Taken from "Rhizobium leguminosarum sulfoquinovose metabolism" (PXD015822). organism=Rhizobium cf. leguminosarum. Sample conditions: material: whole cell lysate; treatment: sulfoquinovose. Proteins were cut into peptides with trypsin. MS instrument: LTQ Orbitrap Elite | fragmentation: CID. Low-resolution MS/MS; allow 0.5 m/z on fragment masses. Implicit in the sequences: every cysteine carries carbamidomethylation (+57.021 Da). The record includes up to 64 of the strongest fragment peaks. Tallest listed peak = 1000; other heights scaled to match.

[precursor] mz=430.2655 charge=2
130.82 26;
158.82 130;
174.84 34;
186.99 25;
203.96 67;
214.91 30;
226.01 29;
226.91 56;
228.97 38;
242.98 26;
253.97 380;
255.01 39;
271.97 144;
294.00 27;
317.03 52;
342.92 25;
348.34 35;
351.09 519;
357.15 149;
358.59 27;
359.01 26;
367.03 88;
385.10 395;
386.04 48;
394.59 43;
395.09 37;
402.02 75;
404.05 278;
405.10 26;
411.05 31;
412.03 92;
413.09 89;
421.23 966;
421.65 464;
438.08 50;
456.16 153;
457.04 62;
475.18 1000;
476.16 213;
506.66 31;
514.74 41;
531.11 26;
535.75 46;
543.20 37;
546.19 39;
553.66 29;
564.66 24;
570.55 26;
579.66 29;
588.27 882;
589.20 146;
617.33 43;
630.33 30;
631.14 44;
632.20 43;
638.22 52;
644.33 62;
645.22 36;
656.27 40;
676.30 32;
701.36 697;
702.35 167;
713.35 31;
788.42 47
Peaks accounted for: 475.18: y5, 421.23: p-H2O^2+, 588.27: y6, 701.36: y7, 351.09: y7^2+, 385.10: b4, 253.97: b3-H2O, 404.05: y4, 476.16: y5 isotope, 702.35: y7 isotope, 456.16: b5, 357.15: a4, 589.20: y6 isotope, 271.97: b3, 158.82: b2, 367.03: b4-H2O, 203.96: y2, 317.03: y3, 638.22: b7-H2O, 438.08: b5-H2O, 788.42: y8, 656.27: b7, 543.20: b6, 713.35: b8, 405.10: y4 isotope, 186.99: y2-NH3
Ranking: {"ASLLASLGK": 0.99}
Modifications: none; Formula: C38H70N10O12; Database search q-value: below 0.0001; Measured neutral mass: 858.516 Da; Residues whose order the peaks leave open: none